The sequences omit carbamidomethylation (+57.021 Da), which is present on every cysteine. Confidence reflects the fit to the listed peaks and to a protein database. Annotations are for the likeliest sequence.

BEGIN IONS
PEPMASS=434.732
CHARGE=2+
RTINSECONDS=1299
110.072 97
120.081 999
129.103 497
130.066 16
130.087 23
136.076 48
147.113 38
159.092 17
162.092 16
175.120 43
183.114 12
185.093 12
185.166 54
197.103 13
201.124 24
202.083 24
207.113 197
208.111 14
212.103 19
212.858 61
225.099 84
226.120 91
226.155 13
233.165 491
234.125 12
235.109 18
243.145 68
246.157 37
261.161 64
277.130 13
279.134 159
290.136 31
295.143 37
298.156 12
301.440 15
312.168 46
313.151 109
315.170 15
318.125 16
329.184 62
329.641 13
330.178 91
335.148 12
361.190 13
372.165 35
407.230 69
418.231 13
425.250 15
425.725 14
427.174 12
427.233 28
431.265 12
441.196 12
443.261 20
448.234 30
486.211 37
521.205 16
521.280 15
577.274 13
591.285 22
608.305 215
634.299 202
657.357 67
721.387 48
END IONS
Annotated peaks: F immonium (120.081), Y immonium (136.076), internal LS-H2O (183.114), internal LS (201.124), internal SN (202.083), internal KP (226.155), a2 (233.165), internal NK (243.145), b2 (261.161), y2 (279.134), internal LSN (315.170), b3-H2O (330.178), y3 (407.230), parent-H2O^2 (425.725), internal SNKP (427.233), internal LSNK (443.261), y4 (521.280), y5-NH3 (591.285), y5 (608.305), y6 (721.387)
Call: FLSNKPY - 98%
Formula: C42H61N9O11
Calculated monoisotopic mass: 867.4491 Da
Stretches of unproven order: P6-Y7

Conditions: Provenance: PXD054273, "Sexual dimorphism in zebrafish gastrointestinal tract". Derived from Danio rerio. Conditions of this sample: material: gastrointestinal tract. For digestion, trypsin was used. Acquisition: HCD on Q Exactive HF.